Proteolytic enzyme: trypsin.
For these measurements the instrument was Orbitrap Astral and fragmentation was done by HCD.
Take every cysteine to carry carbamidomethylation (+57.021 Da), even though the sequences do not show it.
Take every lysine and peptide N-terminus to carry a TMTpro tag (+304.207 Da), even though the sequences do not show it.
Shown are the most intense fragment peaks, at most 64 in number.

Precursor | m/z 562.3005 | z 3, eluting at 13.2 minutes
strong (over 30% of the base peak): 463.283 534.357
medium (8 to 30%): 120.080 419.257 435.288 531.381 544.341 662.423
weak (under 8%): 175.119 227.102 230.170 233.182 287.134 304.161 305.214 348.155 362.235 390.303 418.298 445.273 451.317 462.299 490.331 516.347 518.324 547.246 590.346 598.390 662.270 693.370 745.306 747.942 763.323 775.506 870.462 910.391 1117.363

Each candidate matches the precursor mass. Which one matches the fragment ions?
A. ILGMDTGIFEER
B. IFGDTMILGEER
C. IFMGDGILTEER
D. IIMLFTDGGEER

Chosen: D (IIMLFTDGGEER). b and y ions with a match: 5 for A, 3 for B, 3 for C and 10 for D.

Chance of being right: 99%
Ion assignments:
ion	m/z
imm. F	120.080
y1	175.119
y2-NH3	287.134
y2	304.161
tag ion	305.214
a1	390.303
b1	418.298
b2	531.381
y5	547.246
y6	662.270
b3	662.423
y7-H2O	745.306
y7	763.323
b4	775.506
y8	910.391